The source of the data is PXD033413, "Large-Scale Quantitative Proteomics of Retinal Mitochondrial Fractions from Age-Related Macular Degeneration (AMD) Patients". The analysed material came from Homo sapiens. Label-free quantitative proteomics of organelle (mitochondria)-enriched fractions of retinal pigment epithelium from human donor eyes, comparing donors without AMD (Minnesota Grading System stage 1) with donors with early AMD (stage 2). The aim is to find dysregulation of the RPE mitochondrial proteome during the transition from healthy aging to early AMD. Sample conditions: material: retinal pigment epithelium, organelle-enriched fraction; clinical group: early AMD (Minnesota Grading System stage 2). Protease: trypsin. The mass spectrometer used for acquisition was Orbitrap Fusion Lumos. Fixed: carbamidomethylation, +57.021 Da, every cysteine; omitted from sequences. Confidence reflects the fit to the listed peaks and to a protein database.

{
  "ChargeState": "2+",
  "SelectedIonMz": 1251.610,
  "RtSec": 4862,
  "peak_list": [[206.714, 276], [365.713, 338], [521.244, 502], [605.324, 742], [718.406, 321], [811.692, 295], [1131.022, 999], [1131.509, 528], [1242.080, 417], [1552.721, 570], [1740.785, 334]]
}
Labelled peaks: 605.324 (y6); 718.406 (y7); 1552.721 (y15); 1740.785 (y17); 1131.022 (y21^2)
Call: LKPFFEGMSQSSSQTEIGSLNSK
Probability: 0.60
Runners-up: none
Neutral mass: 2501.205 Da